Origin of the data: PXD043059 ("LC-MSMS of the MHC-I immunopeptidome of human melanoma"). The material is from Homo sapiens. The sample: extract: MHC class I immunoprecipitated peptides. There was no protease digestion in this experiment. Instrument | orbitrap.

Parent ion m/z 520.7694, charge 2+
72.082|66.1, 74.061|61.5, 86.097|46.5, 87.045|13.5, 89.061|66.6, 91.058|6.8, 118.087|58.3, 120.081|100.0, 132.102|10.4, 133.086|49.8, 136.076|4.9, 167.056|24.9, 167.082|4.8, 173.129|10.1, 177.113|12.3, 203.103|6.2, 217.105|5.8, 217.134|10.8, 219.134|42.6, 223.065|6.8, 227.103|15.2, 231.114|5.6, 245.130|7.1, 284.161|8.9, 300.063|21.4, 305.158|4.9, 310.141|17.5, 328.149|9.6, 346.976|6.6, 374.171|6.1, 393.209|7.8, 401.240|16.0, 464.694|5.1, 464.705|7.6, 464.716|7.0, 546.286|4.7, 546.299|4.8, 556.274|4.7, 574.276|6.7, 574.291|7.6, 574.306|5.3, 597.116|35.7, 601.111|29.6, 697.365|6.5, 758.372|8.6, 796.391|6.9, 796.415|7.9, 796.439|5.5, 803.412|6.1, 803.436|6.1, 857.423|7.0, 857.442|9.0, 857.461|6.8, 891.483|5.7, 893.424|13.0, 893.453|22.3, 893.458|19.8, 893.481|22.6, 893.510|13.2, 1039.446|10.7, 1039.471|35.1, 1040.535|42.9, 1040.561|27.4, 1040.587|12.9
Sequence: FPETVFTTV, very strong
Modifications: none | Molecular formula: C50H73N9O15 | Monoisotopic mass: 1039.5226 Da | Error: +1.6 ppm | Share of listed intensity explained: 41% | Backbone bonds with an ion: 6 of 8 | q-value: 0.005 | Stretches of unproven order: T4-V5, F6-T7
Labelled peaks: 72.082 is imm. V, 74.061 is imm. T, 118.087 is y1, 120.081 is imm. F, 217.134 is a2, 219.134 is y2, 245.130 is b2, 310.141 is int. PET-H2O, 328.149 is int. PET, 374.171 is b3, 546.299 is a5, 556.274 is b5-H2O, 574.291 is b5, 796.415 is y7, 893.458 is y8, 1040.535 is precursor